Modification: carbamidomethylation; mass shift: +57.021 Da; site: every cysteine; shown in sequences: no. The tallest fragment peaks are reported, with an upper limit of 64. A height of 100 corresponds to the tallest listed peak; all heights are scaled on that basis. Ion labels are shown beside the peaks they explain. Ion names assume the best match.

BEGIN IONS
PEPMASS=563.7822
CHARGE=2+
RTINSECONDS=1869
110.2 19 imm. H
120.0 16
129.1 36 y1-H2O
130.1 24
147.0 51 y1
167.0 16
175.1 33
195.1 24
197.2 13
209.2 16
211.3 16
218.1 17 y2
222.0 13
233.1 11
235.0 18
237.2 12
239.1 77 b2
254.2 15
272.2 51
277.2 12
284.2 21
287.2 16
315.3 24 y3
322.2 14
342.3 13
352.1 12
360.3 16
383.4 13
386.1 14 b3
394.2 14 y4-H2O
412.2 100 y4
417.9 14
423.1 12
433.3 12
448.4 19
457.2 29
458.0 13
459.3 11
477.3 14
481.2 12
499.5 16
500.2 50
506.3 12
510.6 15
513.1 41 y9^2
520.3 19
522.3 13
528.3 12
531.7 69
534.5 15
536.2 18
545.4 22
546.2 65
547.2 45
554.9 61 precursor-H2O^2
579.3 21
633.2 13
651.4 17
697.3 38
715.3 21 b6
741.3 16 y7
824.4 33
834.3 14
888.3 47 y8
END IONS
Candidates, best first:
  THM(ox)ESLPPAK - very strong
Mods: oxidation on M3; Molecular formula: C48H79N13O16S; Mass error: +0.9 ppm; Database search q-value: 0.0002; Precursor neutral mass: 1125.550 Da; Order not shown by the fragments: E4-L6

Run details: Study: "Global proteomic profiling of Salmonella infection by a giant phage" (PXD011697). The sample was obtained from Salmonella phage SPN3US. The sample: material: cells; medium: M9CA medium with glucose. Digestion of the proteins employed trypsin. Spectra were acquired on Orbitrap Fusion Lumos. Fragment masses are of low resolution, good to about 0.5 m/z.